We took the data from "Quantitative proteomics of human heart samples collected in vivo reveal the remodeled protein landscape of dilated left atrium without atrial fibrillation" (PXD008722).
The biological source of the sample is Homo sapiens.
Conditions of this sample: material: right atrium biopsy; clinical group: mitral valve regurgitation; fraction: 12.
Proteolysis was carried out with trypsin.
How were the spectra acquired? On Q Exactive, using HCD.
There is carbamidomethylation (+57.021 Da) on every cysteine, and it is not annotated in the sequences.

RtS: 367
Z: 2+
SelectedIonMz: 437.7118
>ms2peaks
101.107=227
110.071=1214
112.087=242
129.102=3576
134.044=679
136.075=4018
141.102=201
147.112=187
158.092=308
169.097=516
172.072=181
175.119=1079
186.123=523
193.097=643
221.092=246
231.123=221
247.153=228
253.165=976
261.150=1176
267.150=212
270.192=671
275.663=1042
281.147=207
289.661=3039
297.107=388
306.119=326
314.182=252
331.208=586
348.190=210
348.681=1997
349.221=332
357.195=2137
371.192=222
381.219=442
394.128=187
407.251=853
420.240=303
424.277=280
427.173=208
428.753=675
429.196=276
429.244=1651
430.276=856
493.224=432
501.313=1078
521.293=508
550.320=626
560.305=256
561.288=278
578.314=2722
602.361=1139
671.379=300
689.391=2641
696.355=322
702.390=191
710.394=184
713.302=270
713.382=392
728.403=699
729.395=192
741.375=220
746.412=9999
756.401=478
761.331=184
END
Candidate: LRHNGYD, confident
Molecular formula: C37H55N13O12 | Calculated mass: 873.4093 Da | Matched intensity: 34% | Cleavages seen: 6 of 6 | Taxon: Homo sapiens | Specificity: one end was not made by the enzyme | Order not fixed by the main ion series: none
Peak annotations: 110.07 is Imm-H | 112.09 is Imm-R-NH3 | 134.04 is y1 | 136.08 is Imm-Y | 253.17 is b2-NH3 | 261.15 is b4²⁺ | 270.19 is b2 | 281.15 is b5-NH3²⁺ | 289.66 is b5²⁺ | 297.11 is y2 | 371.19 is b6²⁺ | 407.25 is b3 | 429.20 is prec-NH3²⁺ | 521.29 is b4 | 550.32 is a5 | 560.31 is b5-H2O | 561.29 is b5-NH3 | 578.31 is b5 | 713.38 is a6 | 741.38 is b6 | 761.33 is y6